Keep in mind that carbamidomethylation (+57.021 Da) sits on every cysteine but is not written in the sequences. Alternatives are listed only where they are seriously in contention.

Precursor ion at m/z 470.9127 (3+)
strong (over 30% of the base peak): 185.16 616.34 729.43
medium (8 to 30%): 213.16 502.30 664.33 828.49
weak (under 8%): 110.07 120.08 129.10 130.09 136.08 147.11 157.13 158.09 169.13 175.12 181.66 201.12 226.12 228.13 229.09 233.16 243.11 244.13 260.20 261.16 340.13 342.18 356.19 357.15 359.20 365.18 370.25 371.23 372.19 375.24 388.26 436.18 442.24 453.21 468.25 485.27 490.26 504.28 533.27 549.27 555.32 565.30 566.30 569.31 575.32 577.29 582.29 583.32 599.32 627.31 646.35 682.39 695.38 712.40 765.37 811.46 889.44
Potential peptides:
1. DKFLAATSSDTVR	90%
Modifications: none; Matched intensity: 13%; Bonds covered: 9 of 12; Protein: Putative monooxygenase Rv1533 (Rv1533, O06179); Location: 262-274; Neutral mass: 1409.716 Da
Fragment annotation:
- 175.12: y(1) +R
- 375.24: y(3) +TV
- 490.26: y(4) +D
- 577.29: y(5) +S
- 664.33: y(6) +S
- 765.37: y(7) +T
- 244.13: b(2) +DK
- 504.28: b(4) +FL
- 575.32: b(5) +A
- 158.09: y(1)-NH3
- 889.44: y(9)-H2O
- 226.12: b(2)-H2O
- 120.08: imm. F
Probable co-eluting peptide: IVINNQLK (2+, m/z 471.29): y(1) 147.11, b(2) 213.16, y(2) 260.20, y(3) 388.26, y(4) 502.30, y(5) 616.34, b(6) 682.39, y(6) 729.43, y(7) 828.49

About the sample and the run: Sample species: Mycobacterium tuberculosis H37Rv. Protease for the digest: trypsin. Spectra were acquired on Orbitrap Eclipse.